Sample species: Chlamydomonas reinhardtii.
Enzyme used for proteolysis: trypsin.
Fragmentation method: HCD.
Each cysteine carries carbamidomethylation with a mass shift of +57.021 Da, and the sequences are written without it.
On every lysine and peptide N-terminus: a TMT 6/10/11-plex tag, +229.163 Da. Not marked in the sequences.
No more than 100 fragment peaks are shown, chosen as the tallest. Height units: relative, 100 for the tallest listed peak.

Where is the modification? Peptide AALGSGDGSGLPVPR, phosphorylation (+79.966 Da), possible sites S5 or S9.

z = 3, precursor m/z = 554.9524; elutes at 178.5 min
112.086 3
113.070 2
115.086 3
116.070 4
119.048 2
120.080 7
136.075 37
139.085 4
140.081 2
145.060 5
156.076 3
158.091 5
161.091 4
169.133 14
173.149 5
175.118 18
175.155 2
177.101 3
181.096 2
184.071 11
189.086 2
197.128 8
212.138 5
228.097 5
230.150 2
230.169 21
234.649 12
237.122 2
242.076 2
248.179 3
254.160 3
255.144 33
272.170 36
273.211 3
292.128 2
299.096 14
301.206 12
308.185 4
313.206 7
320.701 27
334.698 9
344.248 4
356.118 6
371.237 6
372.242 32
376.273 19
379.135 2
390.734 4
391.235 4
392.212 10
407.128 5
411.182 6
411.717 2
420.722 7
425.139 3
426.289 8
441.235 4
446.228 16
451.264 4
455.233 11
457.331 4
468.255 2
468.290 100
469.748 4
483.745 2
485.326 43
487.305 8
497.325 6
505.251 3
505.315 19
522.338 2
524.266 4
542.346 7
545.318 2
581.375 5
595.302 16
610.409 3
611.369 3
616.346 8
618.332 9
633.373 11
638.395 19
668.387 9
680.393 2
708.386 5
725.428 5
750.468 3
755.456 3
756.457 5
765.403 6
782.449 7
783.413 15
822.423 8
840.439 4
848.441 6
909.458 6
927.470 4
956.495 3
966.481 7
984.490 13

Localized to S5: AALGS(ph)GDGSGLPVPR. S5, not S9, is consistent with y(7) at 725.428 and y(8) at 782.449.

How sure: 99%
Annotation:
- immonium R-NH3, 112.086
- GS internal, 145.060
- y(1)-NH3, 158.091
- PV-CO internal, 169.133
- y(1), 175.118
- PV internal, 197.128
- tag ion, 230.169
- y(4)++, 234.649
- y(2)-H2O, 254.160
- y(2)-NH3, 255.144
- y(2), 272.170
- a(1), 273.211
- b(1), 301.206
- a(2), 344.248
- y(3), 371.237
- b(2), 372.242
- y(4)-NH3, 451.264
- a(3), 457.331
- y(4), 468.290
- b(3), 485.326
- b(4), 542.346
- y(5), 581.375
- b(5)-H3PO4, 611.369
- y(6), 638.395
- b(6)-H3PO4, 668.387
- y(7), 725.428
- y(8), 782.449
- b(7)-H3PO4, 783.413
- b(8)-H3PO4, 840.439
- b(9)-H3PO4, 927.470
- b(10)-H3PO4, 984.490